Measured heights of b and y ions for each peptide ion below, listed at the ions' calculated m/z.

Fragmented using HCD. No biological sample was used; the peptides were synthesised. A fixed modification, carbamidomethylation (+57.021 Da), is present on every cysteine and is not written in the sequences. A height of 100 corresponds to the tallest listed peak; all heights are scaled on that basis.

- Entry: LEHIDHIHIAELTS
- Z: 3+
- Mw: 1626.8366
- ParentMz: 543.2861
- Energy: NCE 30
m/z | RelativeIntensity | ion
:--- | :--- | :---
106.0499 | 42 | y1
207.0975 | 18 | y2
243.1339 | 5 | b2
380.1928 | 10 | b3
493.2769 | 7 | b4
498.2565 | 33 | b8++
554.7985 | 19 | b9++
590.3171 | 33 | b10++
608.3038 | 4 | b5
654.8384 | 100 | b11++
711.3804 | 19 | b12++
745.3628 | 5 | b6
761.9042 | 3 | b13++
858.4468 | 6 | b7
995.5057 | 6 | b8
1108.5898 | 2 | b9
1308.6696 | 2 | b11
END

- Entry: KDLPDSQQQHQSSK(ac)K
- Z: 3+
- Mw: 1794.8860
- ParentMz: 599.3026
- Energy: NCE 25
m/z | RelativeIntensity | ion
:--- | :--- | :---
147.1128 | 5 | y1
244.1292 | 10 | b2
317.2183 | 1 | y2
357.2133 | 22 | b3
378.7036 | 5 | y6++
404.2504 | 2 | y3
491.2824 | 9 | y4
506.7621 | 2 | y8++
569.2930 | 13 | b5
589.2834 | 12 | b10++
614.3074 | 36 | y10++
619.3409 | 6 | y5
653.3127 | 7 | b11++
671.8209 | 5 | y11++
696.8287 | 2 | b12++
720.3473 | 100 | y12++
740.3448 | 1 | b13++
756.3999 | 8 | y6
776.8893 | 41 | y13++
784.3835 | 3 | b7
825.3975 | 10 | b14++
834.4028 | 80 | y14++
884.4584 | 3 | y7
912.4421 | 3 | b8
1040.5007 | 3 | b9
END

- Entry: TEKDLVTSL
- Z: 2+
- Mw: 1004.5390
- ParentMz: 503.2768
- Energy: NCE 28
m/z | RelativeIntensity | ion
:--- | :--- | :---
132.1019 | 48 | y1
219.1339 | 100 | y2
231.0975 | 16 | b2
320.1816 | 22 | y3
359.1925 | 3 | b3
394.2134 | 7 | b7++
437.7295 | 5 | b8++
474.2195 | 12 | b4
587.3035 | 21 | b5
686.3719 | 48 | b6
775.4560 | 19 | y7
787.4196 | 33 | b7
874.4517 | 21 | b8
904.4986 | 3 | y8
END

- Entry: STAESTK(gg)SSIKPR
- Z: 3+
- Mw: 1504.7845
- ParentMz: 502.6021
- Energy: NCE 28
m/z | RelativeIntensity | ion
:--- | :--- | :---
189.0870 | 18 | b2
260.1241 | 2 | b3
272.1717 | 6 | y2
344.2110 | 1 | y6++
389.1667 | 2 | b4
400.2667 | 4 | y3
465.2800 | 4 | y7++
513.3508 | 1 | y4
515.8038 | 10 | y8++
559.3198 | 45 | y9++
600.3828 | 3 | y5
623.8411 | 41 | y10++
659.3597 | 100 | y11++
687.4148 | 5 | y6
709.8835 | 4 | y12++
929.5527 | 1 | y7
END

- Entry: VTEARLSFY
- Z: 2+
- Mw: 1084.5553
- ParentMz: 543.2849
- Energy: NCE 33
m/z | RelativeIntensity | ion
:--- | :--- | :---
182.0812 | 39 | y1
201.1234 | 20 | b2
329.1496 | 13 | y2
416.1816 | 1 | y3
557.3042 | 9 | b5
670.3882 | 3 | b6
685.3668 | 7 | y5
756.4039 | 42 | y6
757.4203 | 34 | b7
885.4465 | 100 | y7
904.4887 | 21 | b8
986.4942 | 71 | y8
END

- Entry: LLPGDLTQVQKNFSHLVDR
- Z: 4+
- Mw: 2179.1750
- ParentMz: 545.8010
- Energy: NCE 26
m/z | RelativeIntensity | ion
:--- | :--- | :---
175.1190 | 2 | y1
227.1754 | 12 | b2
389.2143 | 2 | y3
502.2984 | 3 | y4
558.3015 | 1 | y9++
600.6515 | 2 | y15+++
619.6586 | 8 | y16+++
622.3307 | 2 | y10++
639.3573 | 1 | y5
652.0095 | 100 | y17+++
671.8649 | 2 | y11++
726.3893 | 2 | y6
735.8942 | 1 | y12++
786.4181 | 3 | y13++
842.9601 | 1 | y14++
928.9843 | 2 | y16++
END

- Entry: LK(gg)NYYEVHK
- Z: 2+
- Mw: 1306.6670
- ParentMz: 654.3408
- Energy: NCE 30
m/z | RelativeIntensity | ion
:--- | :--- | :---
147.1128 | 11 | y1
284.1717 | 39 | y2
356.2292 | 15 | b2
383.2401 | 16 | y3
470.2722 | 12 | b3
512.2827 | 14 | y4
581.2880 | 5 | b8++
597.7988 | 47 | y8++
633.3355 | 6 | b4
675.3461 | 22 | y5
796.3988 | 4 | b5
838.4094 | 26 | y6
925.4414 | 6 | b6
952.4523 | 100 | y7
1024.5098 | 15 | b7
1161.5687 | 8 | b8
1194.5902 | 8 | y8
END

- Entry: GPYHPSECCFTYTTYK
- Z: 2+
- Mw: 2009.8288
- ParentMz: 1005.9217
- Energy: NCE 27
m/z | RelativeIntensity | ion
:--- | :--- | :---
147.1128 | 7 | y1
155.0815 | 6 | b2
310.1761 | 16 | y2
411.2238 | 12 | y3
455.2037 | 81 | b4
512.2715 | 14 | y4
668.7579 | 6 | b11++
675.3348 | 8 | y5
750.2896 | 4 | b12++
768.3311 | 5 | b7
776.3825 | 6 | y6
778.8234 | 10 | y12++
847.3529 | 40 | y13++
923.4509 | 4 | y7
928.8846 | 5 | y14++
977.4109 | 4 | y15++
1083.4816 | 5 | y8
1235.4608 | 4 | b10
1243.5122 | 6 | y9
1336.5085 | 6 | b11
1459.5868 | 10 | y11
1556.6396 | 100 | y12
1600.6195 | 5 | b13
END

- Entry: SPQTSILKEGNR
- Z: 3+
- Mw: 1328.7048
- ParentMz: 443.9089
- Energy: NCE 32
m/z | RelativeIntensity | ion
:--- | :--- | :---
175.1190 | 8 | y1
185.0921 | 20 | b2
289.1619 | 2 | y2
302.1641 | 22 | y5++
313.1506 | 3 | b3
346.1833 | 40 | y3
358.7061 | 17 | y6++
414.1983 | 11 | b4
458.7642 | 20 | y8++
475.2259 | 100 | y4
501.2303 | 3 | b5
509.2880 | 56 | y9++
573.3173 | 34 | y10++
578.3038 | 3 | b11++
603.3209 | 74 | y5
614.3144 | 2 | b6
621.8437 | 15 | y11++
716.4050 | 41 | y6
829.4890 | 8 | y7
916.5211 | 15 | y8
1017.5687 | 8 | y9
END